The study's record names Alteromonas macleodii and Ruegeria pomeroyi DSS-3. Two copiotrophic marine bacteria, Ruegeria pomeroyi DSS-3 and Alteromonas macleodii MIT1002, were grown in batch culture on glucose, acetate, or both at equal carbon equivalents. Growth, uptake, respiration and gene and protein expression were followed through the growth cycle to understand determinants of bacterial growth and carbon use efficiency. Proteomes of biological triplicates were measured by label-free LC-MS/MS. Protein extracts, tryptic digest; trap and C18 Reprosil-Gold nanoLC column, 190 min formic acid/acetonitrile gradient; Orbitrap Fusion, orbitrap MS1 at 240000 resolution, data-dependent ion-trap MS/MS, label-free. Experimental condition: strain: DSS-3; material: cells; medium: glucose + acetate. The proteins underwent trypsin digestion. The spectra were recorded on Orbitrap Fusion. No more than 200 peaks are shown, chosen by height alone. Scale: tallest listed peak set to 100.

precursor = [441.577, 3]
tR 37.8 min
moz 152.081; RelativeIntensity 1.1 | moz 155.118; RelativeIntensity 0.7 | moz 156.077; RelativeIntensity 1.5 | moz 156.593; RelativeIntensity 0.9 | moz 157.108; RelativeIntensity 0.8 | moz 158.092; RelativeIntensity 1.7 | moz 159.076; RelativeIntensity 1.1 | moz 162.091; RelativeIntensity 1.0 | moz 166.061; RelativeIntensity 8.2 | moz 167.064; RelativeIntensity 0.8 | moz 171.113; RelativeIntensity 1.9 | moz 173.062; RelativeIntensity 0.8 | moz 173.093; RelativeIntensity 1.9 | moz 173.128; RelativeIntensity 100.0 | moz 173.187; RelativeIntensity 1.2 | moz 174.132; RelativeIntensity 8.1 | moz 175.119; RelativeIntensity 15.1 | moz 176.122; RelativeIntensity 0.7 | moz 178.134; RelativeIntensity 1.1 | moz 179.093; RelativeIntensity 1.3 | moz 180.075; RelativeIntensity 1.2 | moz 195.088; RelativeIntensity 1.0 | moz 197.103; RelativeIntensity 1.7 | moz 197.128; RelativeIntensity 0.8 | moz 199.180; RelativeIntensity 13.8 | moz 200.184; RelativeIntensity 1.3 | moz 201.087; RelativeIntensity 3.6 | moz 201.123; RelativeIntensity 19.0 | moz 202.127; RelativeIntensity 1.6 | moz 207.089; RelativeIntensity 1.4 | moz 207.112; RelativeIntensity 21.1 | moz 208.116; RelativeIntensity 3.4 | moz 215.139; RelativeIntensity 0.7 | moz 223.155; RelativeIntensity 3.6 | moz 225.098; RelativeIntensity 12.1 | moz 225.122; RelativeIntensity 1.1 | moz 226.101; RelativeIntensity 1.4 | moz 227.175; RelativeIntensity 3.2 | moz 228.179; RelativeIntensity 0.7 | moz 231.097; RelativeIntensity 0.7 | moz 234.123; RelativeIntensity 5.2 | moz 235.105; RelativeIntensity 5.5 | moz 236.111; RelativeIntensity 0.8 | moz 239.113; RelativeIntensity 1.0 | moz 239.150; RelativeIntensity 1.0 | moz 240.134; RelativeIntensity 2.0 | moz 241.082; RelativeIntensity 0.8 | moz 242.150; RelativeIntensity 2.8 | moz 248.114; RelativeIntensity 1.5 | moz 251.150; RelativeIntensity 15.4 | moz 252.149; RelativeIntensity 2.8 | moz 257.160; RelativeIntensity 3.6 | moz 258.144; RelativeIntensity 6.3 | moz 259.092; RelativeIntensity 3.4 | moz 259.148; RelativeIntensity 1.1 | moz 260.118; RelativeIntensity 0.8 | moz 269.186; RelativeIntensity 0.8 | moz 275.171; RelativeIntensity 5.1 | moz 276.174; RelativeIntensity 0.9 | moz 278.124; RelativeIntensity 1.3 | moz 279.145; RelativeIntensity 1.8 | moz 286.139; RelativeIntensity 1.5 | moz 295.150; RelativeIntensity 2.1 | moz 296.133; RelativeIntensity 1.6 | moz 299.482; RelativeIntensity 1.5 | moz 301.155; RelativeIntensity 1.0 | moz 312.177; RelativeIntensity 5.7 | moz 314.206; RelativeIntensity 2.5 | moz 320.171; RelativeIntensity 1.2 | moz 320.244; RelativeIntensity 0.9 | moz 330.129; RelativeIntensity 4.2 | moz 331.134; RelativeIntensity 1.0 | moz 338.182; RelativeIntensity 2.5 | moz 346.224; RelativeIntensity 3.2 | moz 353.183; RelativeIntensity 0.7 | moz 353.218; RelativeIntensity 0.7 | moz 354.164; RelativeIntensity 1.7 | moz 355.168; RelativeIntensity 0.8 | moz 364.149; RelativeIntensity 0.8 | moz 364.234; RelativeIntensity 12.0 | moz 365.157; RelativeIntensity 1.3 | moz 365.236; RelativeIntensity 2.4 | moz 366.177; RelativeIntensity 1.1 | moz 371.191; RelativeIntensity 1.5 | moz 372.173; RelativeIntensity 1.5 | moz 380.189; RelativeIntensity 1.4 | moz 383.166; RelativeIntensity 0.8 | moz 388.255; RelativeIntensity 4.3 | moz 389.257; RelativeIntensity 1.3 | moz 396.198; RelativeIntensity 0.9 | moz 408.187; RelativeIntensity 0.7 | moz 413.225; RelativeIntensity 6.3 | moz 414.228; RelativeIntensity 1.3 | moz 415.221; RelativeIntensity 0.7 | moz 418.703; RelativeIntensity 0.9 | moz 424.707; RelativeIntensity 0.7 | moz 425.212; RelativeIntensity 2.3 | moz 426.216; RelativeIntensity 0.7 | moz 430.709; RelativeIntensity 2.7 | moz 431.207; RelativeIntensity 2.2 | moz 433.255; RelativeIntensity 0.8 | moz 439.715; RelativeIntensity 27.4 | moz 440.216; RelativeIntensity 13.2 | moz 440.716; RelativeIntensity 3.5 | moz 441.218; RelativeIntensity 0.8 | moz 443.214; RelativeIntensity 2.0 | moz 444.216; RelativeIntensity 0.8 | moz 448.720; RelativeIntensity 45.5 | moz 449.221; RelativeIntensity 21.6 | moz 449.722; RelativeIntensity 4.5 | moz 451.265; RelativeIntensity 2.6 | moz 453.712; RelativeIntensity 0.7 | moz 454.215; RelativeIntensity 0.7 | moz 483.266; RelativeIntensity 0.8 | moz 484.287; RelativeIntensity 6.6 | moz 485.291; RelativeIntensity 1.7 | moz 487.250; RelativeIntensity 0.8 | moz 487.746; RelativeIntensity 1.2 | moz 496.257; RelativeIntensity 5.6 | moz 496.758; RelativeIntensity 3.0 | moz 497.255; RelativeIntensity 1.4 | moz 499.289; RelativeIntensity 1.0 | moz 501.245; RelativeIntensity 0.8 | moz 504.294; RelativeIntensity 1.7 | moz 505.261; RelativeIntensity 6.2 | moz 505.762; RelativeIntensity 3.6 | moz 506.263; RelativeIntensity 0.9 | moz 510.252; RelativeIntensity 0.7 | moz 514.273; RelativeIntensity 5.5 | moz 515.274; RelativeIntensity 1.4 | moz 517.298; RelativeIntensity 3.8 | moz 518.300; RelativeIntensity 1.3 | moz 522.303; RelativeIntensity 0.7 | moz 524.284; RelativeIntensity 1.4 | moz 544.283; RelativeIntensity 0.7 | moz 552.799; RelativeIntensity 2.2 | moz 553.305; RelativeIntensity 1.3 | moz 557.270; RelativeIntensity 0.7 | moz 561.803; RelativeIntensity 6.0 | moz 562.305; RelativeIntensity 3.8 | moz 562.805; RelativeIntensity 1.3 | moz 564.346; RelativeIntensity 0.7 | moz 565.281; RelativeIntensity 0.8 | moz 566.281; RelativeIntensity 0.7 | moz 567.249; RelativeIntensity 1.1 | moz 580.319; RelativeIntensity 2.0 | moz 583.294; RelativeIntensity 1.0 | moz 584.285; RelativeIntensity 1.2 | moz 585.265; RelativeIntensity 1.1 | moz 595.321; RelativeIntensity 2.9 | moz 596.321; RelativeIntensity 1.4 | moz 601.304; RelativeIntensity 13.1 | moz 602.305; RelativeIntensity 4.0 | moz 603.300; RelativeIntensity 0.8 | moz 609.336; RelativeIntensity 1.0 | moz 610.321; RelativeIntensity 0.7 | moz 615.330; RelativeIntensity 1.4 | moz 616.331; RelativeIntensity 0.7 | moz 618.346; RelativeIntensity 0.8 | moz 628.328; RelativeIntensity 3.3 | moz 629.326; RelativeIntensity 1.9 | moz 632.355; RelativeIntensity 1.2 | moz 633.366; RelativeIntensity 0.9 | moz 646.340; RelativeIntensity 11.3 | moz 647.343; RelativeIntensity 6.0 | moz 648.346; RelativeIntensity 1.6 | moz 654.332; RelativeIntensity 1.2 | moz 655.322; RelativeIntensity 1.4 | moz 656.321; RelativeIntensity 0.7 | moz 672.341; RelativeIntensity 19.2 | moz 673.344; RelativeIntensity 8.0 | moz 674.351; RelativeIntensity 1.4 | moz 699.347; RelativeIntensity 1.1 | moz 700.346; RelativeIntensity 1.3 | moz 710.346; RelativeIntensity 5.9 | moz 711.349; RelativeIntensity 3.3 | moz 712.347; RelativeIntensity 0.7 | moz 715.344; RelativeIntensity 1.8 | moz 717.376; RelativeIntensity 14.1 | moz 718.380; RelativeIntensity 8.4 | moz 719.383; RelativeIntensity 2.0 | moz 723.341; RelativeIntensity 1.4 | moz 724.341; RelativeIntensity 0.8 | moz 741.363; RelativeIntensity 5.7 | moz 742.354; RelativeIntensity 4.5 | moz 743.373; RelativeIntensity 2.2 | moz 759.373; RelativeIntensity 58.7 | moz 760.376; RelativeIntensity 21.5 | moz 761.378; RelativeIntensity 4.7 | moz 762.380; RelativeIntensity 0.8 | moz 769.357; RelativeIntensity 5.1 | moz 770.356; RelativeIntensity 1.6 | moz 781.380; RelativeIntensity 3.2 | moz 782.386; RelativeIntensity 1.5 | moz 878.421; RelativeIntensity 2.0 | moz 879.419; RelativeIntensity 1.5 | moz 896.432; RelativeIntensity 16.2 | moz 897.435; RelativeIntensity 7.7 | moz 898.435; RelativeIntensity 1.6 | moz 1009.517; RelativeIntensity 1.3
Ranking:
1. SLIIHSASTTHR (near certain, 99%)
Modified residues: none
Formula: C56H95N19O18
Intensity explained: 68%
Cleavages seen: 11 of 11
Protein: O-acetylhomoserine aminocarboxypropyltransferase (SPO1431, Q5LTI3)
Protein positions: 377-388
Order taken from the database: none
Ion assignments:
y2++: 156.59
y1-H2O: 157.11
y1-NH3: 158.09
SA internal: 159.08
a2: 173.13
a2 M+1: 174.13
y1: 175.12
y1 M+1: 176.12
HS-CO internal: 197.10
LI-CO internal: 199.18
LI-CO internal M+1: 200.18
b2: 201.12
b2 M+1: 202.13
HS-H2O internal: 207.09
IH-CO internal: 223.16
HS internal: 225.10
HS internal M+1: 226.10
LI internal: 227.18
LI internal M+1: 228.18
TH internal: 239.11
IH internal: 251.15
HSA-H2O internal: 278.12
y2-NH3: 295.15
HSA internal: 296.13
y5++: 301.16
y2: 312.18
b3: 314.21
IHS-H2O internal: 320.17
IHS internal: 338.18
IIH internal: 364.23
IIH internal M+1: 365.24
y7++: 380.19
HSAS internal: 383.17
y3-NH3: 396.20
y3: 413.23
y3 M+1: 414.23
y8-H2O++: 439.72
y8-H2O++ M+1: 440.22
y8-H2O++ M+2: 440.72
y8-H2O++ M+3: 441.22
y8++: 448.72
y8++ M+1: 449.22
y8++ M+2: 449.72
IIHS internal: 451.27
y4-H2O: 496.26
y9++: 505.26
y9++ M+1: 505.76
y9++ M+2: 506.26
y4: 514.27
y4 M+1: 515.27
y10-H2O++: 552.80
y10-H2O++ M+1: 553.31
y10++: 561.80
y10++ M+1: 562.31
y10++ M+2: 562.81
b5: 564.35
y5-H2O: 583.29
y5: 601.30
y5 M+1: 602.31
y11-H2O++: 609.34
y11++: 618.35
b6-H2O: 633.37
y6-H2O: 654.33
y6: 672.34
y6 M+1: 673.34
y6 M+2: 674.35
y7-H2O: 741.36
y7: 759.37
y7 M+1: 760.38
y7 M+2: 761.38
y7 M+3: 762.38
y8-H2O: 878.42
y8-H2O M+1: 879.42
y8: 896.43
y8 M+1: 897.44
y8 M+2: 898.44
y9: 1009.52
Looks chimeric with: YAEELQK, charge 2, m/z 440.72; its peaks: y2 275.17, b3 364.15, y3 388.26, y4 517.30, y5 646.34, y6 717.38